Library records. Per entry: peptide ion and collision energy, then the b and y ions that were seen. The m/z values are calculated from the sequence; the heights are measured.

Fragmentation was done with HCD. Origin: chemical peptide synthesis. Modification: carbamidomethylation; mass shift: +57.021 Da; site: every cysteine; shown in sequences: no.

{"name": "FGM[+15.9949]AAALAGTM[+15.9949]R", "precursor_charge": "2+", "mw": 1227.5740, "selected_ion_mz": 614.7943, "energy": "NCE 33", "mass_to_charge": [175.1190, 352.1326, 480.2235, 551.2606, 664.3447, 735.3818, 806.4189], "rel": [100, 10, 10, 14, 11, 15, 12], "ann": ["y1", "b3", "y4", "y5", "y6", "y7", "y8"]}

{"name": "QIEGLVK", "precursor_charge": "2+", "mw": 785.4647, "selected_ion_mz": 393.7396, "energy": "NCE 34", "mass_to_charge": [147.1128, 242.1499, 246.1812, 359.2653, 416.2867, 545.3293], "rel": [100, 4, 2, 5, 8, 9], "ann": ["y1", "b2", "y2", "y3", "y4", "y5"]}

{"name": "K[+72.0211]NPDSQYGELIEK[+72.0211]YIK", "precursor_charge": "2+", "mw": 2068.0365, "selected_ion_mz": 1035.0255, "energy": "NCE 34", "mass_to_charge": [147.1128, 260.1969, 315.1663, 412.2191, 423.2602, 623.3763, 742.3366, 752.4189, 865.5029, 877.9460, 978.5870, 1107.6296, 1164.6511, 1327.7144, 1455.7729, 1542.8051, 1657.8319, 1754.8848], "rel": [29, 18, 100, 15, 36, 53, 6, 55, 38, 12, 34, 17, 83, 58, 8, 24, 9, 25], "ann": ["y1", "y2", "b2", "b3", "y3", "y4", "b6", "y5", "y6", "y14(2+)", "y7", "y8", "y9", "y10", "y11", "y12", "y13", "y14"]}

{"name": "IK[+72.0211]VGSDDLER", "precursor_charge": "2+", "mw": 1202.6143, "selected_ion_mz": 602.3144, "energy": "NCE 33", "mass_to_charge": [175.1190, 304.1616, 314.2074, 417.2456, 470.2973, 532.2725, 647.2995, 734.3315], "rel": [18, 3, 4, 24, 1, 24, 18, 100], "ann": ["y1", "y2", "b2", "y3", "b4", "y4", "y5", "y6"]}

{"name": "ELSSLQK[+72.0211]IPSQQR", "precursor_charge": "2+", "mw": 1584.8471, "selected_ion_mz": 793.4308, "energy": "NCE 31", "mass_to_charge": [175.1190, 243.1339, 303.1775, 330.1660, 417.1980, 431.2361, 518.2681, 615.3209, 706.3750, 728.4050, 858.4567, 928.5211, 971.5408, 1056.5796, 1169.6637, 1343.7278], "rel": [62, 5, 4, 3, 6, 8, 5, 100, 3, 41, 6, 18, 6, 22, 1, 4], "ann": ["y1", "b2", "y2", "b3", "b4", "y3", "y4", "y5", "b12(2+)", "y6", "b7", "y7", "b8", "y8", "y9", "y11"]}

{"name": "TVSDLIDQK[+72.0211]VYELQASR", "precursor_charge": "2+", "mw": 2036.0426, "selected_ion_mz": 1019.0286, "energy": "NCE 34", "mass_to_charge": [175.1190, 201.1234, 262.1510, 288.1554, 333.1881, 403.1823, 461.2467, 516.2664, 574.3307, 703.3734, 866.4366, 872.4360, 965.5051, 1072.5521, 1165.6212, 1293.6797, 1408.7067, 1521.7908, 1634.8748, 1749.9017, 1836.9338], "rel": [34, 55, 15, 14, 28, 33, 28, 16, 44, 32, 75, 5, 63, 2, 52, 47, 100, 37, 6, 3, 8], "ann": ["y1", "b2", "y2", "b3", "y3", "b4", "y4", "b5", "y5", "y6", "y7", "b8", "y8", "b9", "y9", "y10", "y11", "y12", "y13", "y14", "y15"]}

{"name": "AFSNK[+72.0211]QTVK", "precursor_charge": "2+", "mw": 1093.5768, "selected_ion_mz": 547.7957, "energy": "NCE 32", "mass_to_charge": [147.1128, 219.1128, 246.1812, 306.1448, 338.2054, 347.2289, 374.6848, 395.2269, 420.1878, 438.7429, 475.2875, 512.2771, 620.3038, 675.4036, 748.3624, 789.4465, 849.4101, 876.4785, 1023.5469], "rel": [34, 38, 8, 8, 1, 16, 1, 3, 2, 3, 14, 4, 1, 12, 1, 17, 1, 100, 3], "ann": ["y1", "b2", "y2", "b3", "y5(2+)", "y3", "b6(2+)", "y6(2+)", "b4", "y7(2+)", "y4", "y8(2+)", "b5", "y5", "b6", "y6", "b7", "y7", "y8"]}

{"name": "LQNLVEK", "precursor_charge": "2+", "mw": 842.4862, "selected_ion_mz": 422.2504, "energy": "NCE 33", "mass_to_charge": [147.1128, 242.1499, 276.1554, 356.1928, 375.2238, 469.2769, 488.3079], "rel": [86, 26, 99, 15, 100, 9, 84], "ann": ["y1", "b2", "y2", "b3", "y3", "b4", "y4"]}

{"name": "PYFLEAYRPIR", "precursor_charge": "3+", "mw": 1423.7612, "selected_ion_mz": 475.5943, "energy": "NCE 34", "mass_to_charge": [175.1190, 261.1234, 271.1821, 288.2030, 352.7137, 385.2558, 388.2323, 408.1918, 452.7536, 509.2956, 521.2758, 541.3569, 582.8298, 664.3615, 704.4202, 775.4573, 904.4999, 1017.5840, 1040.5200, 1164.6523], "rel": [24, 13, 1, 1, 1, 15, 19, 3, 8, 23, 1, 1, 100, 93, 2, 3, 6, 3, 1, 1], "ann": ["y1", "b2", "y4(2+)", "y2", "y5(2+)", "y3", "y6(2+)", "b3", "y7(2+)", "y8(2+)", "b4", "y4", "y9(2+)", "y10(2+)", "y5", "y6", "y7", "y8", "b8", "y9"]}

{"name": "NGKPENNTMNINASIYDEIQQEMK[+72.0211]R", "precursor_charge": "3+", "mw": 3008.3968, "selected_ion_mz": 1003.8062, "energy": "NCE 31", "mass_to_charge": [172.0717, 175.1190, 300.1666, 375.2350, 428.2014, 506.2755, 550.7431, 607.2852, 635.3181, 640.3049, 664.3066, 699.8251, 763.3767, 806.3878, 855.3955, 881.4149, 891.4353, 938.9283, 955.4698, 986.4360, 1003.4496, 1012.4913, 1100.4789, 1128.5354, 1133.5619, 1213.5630, 1248.5889, 1252.5715, 1327.6060, 1355.6260, 1398.6431, 1411.6522, 1418.1498, 1485.6750, 1611.7683, 1682.8054, 1796.8484, 1909.9324], "rel": [4, 96, 23, 52, 33, 35, 9, 18, 26, 1, 13, 55, 100, 2, 5, 10, 88, 3, 6, 10, 6, 15, 46, 8, 17, 16, 34, 7, 14, 11, 2, 96, 20, 8, 6, 2, 9, 3], "ann": ["b2", "y1", "b3", "y2", "b8(2+)", "y3", "b10(2+)", "b11(2+)", "y4", "b6", "b12(2+)", "b13(2+)", "y5", "y12(2+)", "b8", "b16(2+)", "y6", "b17(2+)", "y15(2+)", "b9", "b18(2+)", "y16(2+)", "b10", "y18(2+)", "y8", "b11", "y9", "b22(2+)", "b12", "y22(2+)", "b13", "y10", "b24(2+)", "b14", "y12", "y13", "y14", "y15"]}

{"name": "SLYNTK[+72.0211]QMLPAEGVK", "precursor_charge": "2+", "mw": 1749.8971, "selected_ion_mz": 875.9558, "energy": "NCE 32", "mass_to_charge": [147.1128, 201.1234, 246.1812, 303.2027, 364.1867, 432.2453, 454.2296, 478.2296, 503.2824, 579.2773, 600.3351, 713.4192, 844.4597, 907.4520, 972.5182, 1038.4924, 1172.6344, 1273.6820, 1387.7250], "rel": [26, 30, 3, 19, 9, 14, 21, 5, 7, 10, 100, 15, 22, 1, 25, 5, 24, 10, 9], "ann": ["y1", "b2", "y2", "y3", "b3", "y4", "b7(2+)", "b4", "y5", "b5", "y6", "y7", "y8", "b7", "y9", "b8", "y10", "y11", "y12"]}

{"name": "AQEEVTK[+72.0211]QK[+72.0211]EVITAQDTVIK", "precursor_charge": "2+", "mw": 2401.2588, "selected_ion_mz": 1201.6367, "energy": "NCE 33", "mass_to_charge": [147.1128, 200.1030, 329.1456, 458.1881, 460.3130, 575.3399, 703.3985, 774.4356, 875.4833, 988.5673, 1087.6357, 1216.6783, 1416.7944, 1544.8530, 1744.9691, 1846.0167], "rel": [28, 67, 44, 41, 37, 24, 44, 43, 100, 55, 41, 40, 53, 44, 32, 28], "ann": ["y1", "b2", "b3", "b4", "y4", "y5", "y6", "y7", "y8", "y9", "y10", "y11", "y12", "y13", "y14", "y15"]}